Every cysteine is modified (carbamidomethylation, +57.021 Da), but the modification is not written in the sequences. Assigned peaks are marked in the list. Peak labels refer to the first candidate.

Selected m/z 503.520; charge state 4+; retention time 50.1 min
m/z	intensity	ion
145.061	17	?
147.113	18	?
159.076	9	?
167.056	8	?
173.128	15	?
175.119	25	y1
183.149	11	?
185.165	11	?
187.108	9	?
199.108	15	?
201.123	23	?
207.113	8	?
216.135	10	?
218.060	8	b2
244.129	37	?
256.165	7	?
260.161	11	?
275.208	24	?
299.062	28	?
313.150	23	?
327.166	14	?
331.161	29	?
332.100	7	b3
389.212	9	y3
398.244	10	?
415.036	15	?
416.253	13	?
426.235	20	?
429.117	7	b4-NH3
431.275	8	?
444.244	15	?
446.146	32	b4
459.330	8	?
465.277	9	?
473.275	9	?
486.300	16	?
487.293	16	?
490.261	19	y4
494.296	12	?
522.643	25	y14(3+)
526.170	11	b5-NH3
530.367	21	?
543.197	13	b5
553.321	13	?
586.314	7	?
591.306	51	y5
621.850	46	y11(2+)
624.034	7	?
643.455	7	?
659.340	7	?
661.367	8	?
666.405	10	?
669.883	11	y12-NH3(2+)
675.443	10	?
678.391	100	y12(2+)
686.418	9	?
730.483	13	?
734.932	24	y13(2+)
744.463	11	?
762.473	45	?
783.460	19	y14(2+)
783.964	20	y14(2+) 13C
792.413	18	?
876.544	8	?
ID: CGNNPLIGRPNKVTTVDR
Confidence: 99%
Molecular formula: C83H143N29O27S; Bond coverage: 10 of 17; Protein: RNA helicase aquarius (AQR, O60306); Neutral mass: 2010.051 Da; Residues whose order the peaks leave open: C1-G2, G8-V13, V16-D17

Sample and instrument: The origin of the sample is Homo sapiens. The enzyme used for digestion was trypsin. Fragment ions were generated by HCD.